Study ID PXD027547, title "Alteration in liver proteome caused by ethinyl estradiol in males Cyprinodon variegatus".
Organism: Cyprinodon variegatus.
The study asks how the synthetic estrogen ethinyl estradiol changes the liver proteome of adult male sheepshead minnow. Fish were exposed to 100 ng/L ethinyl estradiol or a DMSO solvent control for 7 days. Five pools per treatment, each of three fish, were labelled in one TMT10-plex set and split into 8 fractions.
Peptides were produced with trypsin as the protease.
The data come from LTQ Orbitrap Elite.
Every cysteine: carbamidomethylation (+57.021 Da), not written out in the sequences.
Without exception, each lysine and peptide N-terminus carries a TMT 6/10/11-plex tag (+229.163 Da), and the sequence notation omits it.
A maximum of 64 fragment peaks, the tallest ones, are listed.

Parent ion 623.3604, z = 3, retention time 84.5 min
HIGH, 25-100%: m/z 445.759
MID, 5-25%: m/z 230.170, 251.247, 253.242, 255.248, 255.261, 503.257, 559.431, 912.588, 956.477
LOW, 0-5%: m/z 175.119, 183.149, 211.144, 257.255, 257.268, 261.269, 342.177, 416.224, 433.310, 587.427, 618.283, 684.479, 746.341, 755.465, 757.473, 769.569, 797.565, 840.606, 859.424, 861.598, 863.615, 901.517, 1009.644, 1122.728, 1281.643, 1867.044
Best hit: KPLDPLQDSGPSR (0.99)
Modified residues: only the fixed ones
Molecular formula: C76[13C]8H140N20[15N]2O25
Share of listed intensity explained: 33%
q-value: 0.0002
Organism: Cyprinodon variegatus
Precursor neutral mass: 1867.059 Da
Order not fixed by the main ion series: G10-S12
Explained peaks: 175.119 y1+; 416.224 y4+; 503.257 y5+; 618.283 y6+; 746.341 y7+; 859.424 y8+; 956.477 y9+; 1281.643 y12+; 587.427 b1+; 684.479 b2+; 797.565 b3+; 912.588 b4+; 1009.644 b5+; 1122.728 b6+; 342.177 y3-NH3+; 559.431 a1+; 769.569 a3+; 230.170 cleaved tag